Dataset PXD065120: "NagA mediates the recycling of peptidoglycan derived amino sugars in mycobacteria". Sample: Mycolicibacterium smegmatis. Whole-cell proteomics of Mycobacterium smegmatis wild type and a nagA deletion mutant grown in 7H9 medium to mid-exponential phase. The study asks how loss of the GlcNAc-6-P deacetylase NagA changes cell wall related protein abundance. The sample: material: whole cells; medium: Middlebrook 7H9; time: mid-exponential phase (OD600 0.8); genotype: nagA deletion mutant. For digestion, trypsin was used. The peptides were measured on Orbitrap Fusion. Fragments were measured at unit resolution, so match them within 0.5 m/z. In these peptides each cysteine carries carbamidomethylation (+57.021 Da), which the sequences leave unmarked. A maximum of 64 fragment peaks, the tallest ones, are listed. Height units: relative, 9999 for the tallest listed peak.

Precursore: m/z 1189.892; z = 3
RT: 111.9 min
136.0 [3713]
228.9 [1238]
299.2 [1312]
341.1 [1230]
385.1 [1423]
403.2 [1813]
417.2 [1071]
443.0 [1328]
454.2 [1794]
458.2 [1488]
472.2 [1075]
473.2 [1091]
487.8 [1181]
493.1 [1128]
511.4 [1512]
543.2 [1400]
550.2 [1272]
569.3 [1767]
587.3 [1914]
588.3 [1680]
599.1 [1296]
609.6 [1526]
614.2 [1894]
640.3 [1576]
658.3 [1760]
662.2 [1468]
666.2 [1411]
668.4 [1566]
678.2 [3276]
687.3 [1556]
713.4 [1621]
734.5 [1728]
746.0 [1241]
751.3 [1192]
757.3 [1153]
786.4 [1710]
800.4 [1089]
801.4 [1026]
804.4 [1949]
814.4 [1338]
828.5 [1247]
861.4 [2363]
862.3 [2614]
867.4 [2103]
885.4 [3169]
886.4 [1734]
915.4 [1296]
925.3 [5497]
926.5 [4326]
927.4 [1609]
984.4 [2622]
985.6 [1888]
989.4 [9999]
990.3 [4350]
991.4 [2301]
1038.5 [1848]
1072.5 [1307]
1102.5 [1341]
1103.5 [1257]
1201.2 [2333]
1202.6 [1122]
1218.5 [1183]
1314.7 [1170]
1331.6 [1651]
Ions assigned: {"136.0": "imm Y", "417.2": "y(4)", "458.2": "b(5)", "569.3": "b(6)-18", "587.3": "b(6)", "678.2": "y(7)", "757.3": "b(8) or y(16)^2", "786.4": "a(9)", "814.4": "b(9)", "867.4": "b(10)-18 or b(18)^2", "885.4": "b(10)", "886.4": "b(10) iso1", "984.4": "b(11)", "985.6": "b(11) iso1", "989.4": "y(10)", "990.3": "y(10) iso1", "1102.5": "y(11)", "1218.5": "b(13)", "1331.6": "b(14)"}
Best match: VGTAEEVAGAVSFLASEDASYIAGAVIPVDGGM(+15.99)GM(+15.99)GH (highly likely)
Chemical formula: C153H239N39O55S2 | Bonds covered: 11 of 36 | Measured neutral mass: 3566.654 Da